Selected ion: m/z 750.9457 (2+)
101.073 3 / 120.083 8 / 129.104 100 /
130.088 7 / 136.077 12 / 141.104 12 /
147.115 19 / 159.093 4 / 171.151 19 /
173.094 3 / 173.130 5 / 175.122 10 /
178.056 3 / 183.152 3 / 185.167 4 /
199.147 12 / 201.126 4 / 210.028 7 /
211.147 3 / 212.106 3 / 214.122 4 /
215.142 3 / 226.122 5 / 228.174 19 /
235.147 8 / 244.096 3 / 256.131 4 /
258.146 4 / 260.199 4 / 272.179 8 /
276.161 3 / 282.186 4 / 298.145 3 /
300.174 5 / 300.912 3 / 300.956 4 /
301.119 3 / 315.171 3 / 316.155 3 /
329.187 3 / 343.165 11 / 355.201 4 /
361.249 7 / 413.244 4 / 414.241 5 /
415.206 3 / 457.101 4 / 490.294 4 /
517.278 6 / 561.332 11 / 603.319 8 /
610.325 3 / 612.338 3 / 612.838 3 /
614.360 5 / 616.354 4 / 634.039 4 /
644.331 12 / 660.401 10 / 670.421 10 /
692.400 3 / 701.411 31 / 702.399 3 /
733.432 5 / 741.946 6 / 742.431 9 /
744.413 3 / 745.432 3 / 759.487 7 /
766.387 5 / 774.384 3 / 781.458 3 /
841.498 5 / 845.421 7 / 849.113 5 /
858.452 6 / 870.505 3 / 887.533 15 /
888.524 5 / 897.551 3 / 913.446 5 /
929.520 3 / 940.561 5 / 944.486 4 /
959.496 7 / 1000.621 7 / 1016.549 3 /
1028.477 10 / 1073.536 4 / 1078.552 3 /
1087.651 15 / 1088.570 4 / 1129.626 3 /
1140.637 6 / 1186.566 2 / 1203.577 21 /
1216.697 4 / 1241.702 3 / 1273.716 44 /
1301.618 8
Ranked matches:
#1 VKGESIQVVAETIK - near certain
Mods: none
Calculated mass: 1499.8559 Da
Precursor error: +13.9 ppm
Intensity explained: 49%
Backbone bonds with an ion: 12 of 13
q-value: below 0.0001
Matched peaks: 101.07: Q immonium, 129.10: y(1)-H2O, 130.09: y(1)-NH3, 147.12: y(1), 211.15: b(2)-NH3, 228.17: b(2), 260.20: y(2), 315.17: internal-KGE, 329.19: internal-SIQ, 361.25: y(3), 414.24: b(4), 490.29: y(4), 561.33: y(5), 612.34: b(12)-H2O^2, 612.84: b(12)-NH3^2, 614.36: b(6), 660.40: y(6), 692.40: y(13)-H2O^2, 701.41: y(13)^2, 741.95: prec-H2O^2, 742.43: prec-NH3^2, 841.50: b(8), 870.51: y(8)-NH3, 887.53: y(8), 940.56: b(9), 1000.62: y(9), 1087.65: y(10), 1140.64: b(11), 1216.70: y(11), 1241.70: b(12), 1273.72: y(12)
Likely co-fragmented peptide: IWDETNQVNLDR [z=2] - 175.12: y(1), 300.17: b(2), 415.21: b(3), 517.28: y(4), 616.35: y(5), 744.41: y(6), 858.45: y(7), 1203.58: y(10)

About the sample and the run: The sample: material: bacterial cells; medium: meat simulation medium; time: exponential growth phase. Enzyme: trypsin. Recorded with HCD fragmentation (instrument: Q Exactive HF-X).